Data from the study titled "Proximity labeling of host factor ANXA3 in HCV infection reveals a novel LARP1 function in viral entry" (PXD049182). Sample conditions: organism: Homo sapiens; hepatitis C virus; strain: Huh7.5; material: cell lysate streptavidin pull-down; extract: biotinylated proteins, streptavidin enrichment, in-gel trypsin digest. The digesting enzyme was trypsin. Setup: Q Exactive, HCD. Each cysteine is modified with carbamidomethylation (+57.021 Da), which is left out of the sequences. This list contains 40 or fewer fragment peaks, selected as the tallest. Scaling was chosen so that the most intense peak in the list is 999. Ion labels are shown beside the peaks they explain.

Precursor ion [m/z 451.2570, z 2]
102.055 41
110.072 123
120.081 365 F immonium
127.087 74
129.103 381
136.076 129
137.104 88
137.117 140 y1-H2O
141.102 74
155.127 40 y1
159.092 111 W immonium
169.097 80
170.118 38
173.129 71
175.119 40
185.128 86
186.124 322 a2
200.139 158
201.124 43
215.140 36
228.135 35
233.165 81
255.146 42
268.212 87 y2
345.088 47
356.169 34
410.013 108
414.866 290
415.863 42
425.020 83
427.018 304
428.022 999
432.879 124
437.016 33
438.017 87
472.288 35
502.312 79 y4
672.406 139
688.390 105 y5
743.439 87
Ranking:
1) NVWSFLK(+8), medium, 75%